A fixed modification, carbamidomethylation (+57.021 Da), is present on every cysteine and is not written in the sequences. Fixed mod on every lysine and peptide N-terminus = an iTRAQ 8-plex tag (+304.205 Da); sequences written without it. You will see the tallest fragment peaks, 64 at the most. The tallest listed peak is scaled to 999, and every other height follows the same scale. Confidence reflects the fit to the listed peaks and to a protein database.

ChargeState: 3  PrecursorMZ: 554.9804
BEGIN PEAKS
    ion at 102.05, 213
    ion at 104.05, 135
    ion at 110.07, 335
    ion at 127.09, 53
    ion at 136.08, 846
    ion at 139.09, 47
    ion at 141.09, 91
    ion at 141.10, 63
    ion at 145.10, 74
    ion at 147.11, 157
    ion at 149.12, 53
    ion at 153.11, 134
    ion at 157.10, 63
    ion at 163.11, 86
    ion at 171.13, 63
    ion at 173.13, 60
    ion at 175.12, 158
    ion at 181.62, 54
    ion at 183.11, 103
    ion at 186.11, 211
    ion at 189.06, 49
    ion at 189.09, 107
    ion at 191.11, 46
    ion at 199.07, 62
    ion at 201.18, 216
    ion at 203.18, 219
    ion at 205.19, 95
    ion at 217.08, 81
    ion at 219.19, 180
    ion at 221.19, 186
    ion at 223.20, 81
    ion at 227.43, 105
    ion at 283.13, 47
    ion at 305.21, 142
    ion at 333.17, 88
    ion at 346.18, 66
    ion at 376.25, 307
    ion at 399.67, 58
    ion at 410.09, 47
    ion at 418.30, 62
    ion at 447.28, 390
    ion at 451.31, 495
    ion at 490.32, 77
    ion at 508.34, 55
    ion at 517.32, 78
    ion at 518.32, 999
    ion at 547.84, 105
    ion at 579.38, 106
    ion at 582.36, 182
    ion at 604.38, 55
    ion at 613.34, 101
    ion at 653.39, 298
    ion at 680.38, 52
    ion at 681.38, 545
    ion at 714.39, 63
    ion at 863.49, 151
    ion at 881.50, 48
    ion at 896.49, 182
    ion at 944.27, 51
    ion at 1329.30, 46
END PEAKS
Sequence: AAAYLSEAMK (0.99)
Modifications: only the fixed ones; Calculated monoisotopic mass: 1661.9272 Da; Mass error: -4.7 ppm; Share of listed intensity explained: 53%; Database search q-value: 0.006; Precursor neutral mass: 1661.919 Da; Order not fixed by the main ion series: L5-S6
Explained peaks:
mz,ion
102.05,imm. E
104.05,imm. M
136.08,imm. Y
199.07,int SE-H2O
217.08,int SE
305.21,whole tag
376.25,b1+
447.28,b2+
451.31,y1+
490.32,a3+
518.32,b3+
582.36,y2+
653.39,y3+
681.38,b4+
863.49,b6-H2O+
881.50,b6+

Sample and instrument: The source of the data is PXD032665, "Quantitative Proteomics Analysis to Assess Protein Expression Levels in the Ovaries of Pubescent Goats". The analysed material came from Capra hircus. The sample: strain: Anhui white goat; material: ovary; itraq mix: prepubertal and pubertal ovaries. Digested with trypsin. Recorded on Q Exactive HF.